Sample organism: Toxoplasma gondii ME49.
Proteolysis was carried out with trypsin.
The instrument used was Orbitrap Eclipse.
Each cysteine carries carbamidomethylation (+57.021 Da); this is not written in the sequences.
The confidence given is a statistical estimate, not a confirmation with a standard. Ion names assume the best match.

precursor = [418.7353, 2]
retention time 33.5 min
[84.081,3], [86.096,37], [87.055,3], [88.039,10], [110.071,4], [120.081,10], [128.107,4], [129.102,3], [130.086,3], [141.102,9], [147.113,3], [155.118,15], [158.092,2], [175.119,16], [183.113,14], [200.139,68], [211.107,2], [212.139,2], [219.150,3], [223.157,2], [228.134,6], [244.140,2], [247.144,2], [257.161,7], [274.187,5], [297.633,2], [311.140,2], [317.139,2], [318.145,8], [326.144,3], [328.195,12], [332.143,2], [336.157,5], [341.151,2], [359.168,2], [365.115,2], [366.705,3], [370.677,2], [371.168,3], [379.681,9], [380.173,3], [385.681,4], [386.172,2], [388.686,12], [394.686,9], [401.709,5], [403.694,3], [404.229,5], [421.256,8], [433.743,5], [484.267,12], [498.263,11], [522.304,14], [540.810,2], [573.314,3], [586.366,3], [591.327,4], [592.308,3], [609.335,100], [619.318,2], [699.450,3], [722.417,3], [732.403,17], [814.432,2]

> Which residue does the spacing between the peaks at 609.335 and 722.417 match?
Spacing 113.082 -> leucine or isoleucine (L/I), residue mass 113.084.

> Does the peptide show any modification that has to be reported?
None.

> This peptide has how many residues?
Its length is 7 residues.

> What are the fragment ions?
175.119 [y1 +R], 274.187 [y2 +V], 421.256 [y3 +F], 522.304 [y4 +T], 609.335 [y5 +S], 722.417 [y6 +I], 228.134 [b2 +NI], 158.092 [y1-17], 257.161 [y2-17], 404.229 [y3-17], 591.327 [y5-18], 592.308 [y5-17], 211.107 [b2-17], 87.055 [a1], 200.139 [a2], 219.150 [int. FV-28], 247.144 [int. FV], 318.145 [int. STF-18], 336.157 [int. STF], 86.096 [Imm-L/I], 120.081 [Imm-F]

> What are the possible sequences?
* NISTFVR	99%

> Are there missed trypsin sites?
Missed sites: 0.